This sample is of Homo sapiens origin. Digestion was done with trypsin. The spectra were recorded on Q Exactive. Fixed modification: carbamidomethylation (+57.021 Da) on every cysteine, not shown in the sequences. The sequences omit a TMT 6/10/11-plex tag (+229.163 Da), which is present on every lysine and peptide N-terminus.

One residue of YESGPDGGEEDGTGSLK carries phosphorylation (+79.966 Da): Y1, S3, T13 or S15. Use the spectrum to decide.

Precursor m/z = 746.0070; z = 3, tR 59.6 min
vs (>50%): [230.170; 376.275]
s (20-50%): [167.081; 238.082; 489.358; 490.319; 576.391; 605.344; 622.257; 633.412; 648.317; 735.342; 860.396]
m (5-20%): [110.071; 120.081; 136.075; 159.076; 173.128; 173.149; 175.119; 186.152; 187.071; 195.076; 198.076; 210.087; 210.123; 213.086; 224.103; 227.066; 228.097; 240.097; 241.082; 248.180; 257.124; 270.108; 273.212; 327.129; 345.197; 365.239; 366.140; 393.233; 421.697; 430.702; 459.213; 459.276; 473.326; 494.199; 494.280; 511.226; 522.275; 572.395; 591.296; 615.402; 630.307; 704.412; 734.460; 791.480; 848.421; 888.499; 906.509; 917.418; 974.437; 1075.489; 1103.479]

On the basis of b(1) at 393.233 and b(2) at 522.275, the site that fits is S3, not Y1. S3 accounts for y(5) at 734.460, y(6) at 791.480 and y(7) at 906.509, which T13 cannot do. The ion evidence from y(3) at 576.391, y(4) at 633.412 and y(6) at 791.480 matches a modified S3 and not a modification on S15. Site assignment: S3 (YES[Phospho]GPDGGEEDGTGSLK).

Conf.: 0.99
Interpreted peaks: 136.075 immonium Y, 159.076 internal GT, 187.071 internal GE, 213.086 internal PD, 230.170 whole tag, 270.108 internal GPD, 327.129 internal GPDG, 365.239 a(1), 376.275 y(1), 393.233 b(1), 489.358 y(2), 494.280 a(2), 522.275 b(2), 576.391 y(3), 591.296 b(3)-H3PO4, 615.402 y(4)-H2O, 633.412 y(4), 648.317 b(4)-H3PO4, 734.460 y(5), 791.480 y(6), 860.396 b(6)-H3PO4, 888.499 y(7)-H2O, 906.509 y(7), 917.418 b(7)-H3PO4, 974.437 b(8)-H3PO4, 1103.479 b(9)-H3PO4